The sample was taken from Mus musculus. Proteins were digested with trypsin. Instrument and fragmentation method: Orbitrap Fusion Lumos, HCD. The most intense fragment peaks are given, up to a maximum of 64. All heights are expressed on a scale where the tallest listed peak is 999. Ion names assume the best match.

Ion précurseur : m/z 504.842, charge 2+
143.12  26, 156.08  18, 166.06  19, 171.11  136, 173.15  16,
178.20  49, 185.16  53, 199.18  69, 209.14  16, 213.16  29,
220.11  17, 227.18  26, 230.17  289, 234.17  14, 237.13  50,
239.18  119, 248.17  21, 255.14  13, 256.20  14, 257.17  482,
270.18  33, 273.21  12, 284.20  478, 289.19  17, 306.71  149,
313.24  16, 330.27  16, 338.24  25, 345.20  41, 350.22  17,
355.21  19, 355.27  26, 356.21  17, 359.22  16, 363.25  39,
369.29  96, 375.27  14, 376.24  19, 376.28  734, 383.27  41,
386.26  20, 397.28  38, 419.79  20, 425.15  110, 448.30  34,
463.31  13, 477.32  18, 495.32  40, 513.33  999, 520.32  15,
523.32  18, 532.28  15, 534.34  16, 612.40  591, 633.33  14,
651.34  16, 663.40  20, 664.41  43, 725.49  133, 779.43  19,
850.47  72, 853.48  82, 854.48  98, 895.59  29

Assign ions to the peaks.
376.28 y1 +K[TMT6plex]
513.33 y2 +H
612.40 y3 +V
725.49 y4 +I
363.25 y4^2+
419.79 y5^2+ +L
895.59 y6 +G
448.30 y6^2+
171.11 b2 +IG
284.20 b3 +L
397.28 b4 +I
495.32 y2-18
143.12 a2
256.20 a3
369.29 a4
185.16 int(IV-28)
199.18 int(LI-28)
209.14 int(VH-28)
213.16 int(IV)
227.18 int(LI)
237.13 int(VH)
350.22 int(IVH)
383.27 int(GLIV)
230.17 whole tag

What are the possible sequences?
IGLIVHK[TMT6plex], 99%